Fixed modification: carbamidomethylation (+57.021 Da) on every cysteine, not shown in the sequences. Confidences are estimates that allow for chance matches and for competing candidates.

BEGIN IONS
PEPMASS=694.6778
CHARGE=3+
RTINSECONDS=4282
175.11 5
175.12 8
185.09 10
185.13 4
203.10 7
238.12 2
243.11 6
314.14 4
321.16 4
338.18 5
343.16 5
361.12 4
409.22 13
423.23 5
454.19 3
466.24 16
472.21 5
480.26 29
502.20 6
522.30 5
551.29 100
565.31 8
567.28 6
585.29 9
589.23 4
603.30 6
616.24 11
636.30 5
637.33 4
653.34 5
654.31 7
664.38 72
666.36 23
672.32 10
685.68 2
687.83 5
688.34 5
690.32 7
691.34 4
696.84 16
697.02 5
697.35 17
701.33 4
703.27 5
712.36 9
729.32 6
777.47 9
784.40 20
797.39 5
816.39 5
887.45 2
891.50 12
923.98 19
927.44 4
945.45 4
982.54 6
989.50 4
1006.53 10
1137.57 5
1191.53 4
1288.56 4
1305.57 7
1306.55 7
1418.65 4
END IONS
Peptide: TTEGTLSPSAMDNLIAAAYR (very high)
Modifications: none; Monoisotopic mass: 2081.0099 Da; Mass error: +0.8 ppm; Cleavages seen: 13 of 19; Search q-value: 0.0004; Species: Synechocystis sp.; Order not fixed by the main ion series: E3-L6, P8-A10
Peak labels:
a2: 175.11
y1: 175.12
b2-H2O: 185.09
IA internal: 185.13
b2: 203.10
b3-H2O: 314.14
y2-NH3: 321.16
y2: 338.18
DNL internal: 343.16
MDN internal: 361.12
y3: 409.22
b5-H2O: 472.21
y4: 480.26
PSAMD internal: 502.20
y5: 551.29
b6-H2O: 585.29
b6: 603.30
PSAMDN internal: 616.24
y6: 664.38
b7-H2O: 672.32
y13-H2O++: 687.83
y13-NH3++: 688.34
b7: 690.32
y13++: 696.84
y13++ M+1: 697.35
y7: 777.47
y8: 891.50
b10-H2O: 927.44
b10: 945.45
y9-NH3: 989.50
y9: 1006.53
y10: 1137.57
b12: 1191.53
b13-NH3: 1288.56
b13: 1305.57
b14: 1418.65

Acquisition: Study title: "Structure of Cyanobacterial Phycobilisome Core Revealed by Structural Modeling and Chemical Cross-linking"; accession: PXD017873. The sample was taken from Synechocystis sp. PCC 6803 substr. GT-S. Sample details: treatment: BS3 chemical cross-linking. Cleavage enzyme: trypsin. Mass spectrometer used: Q Exactive HF.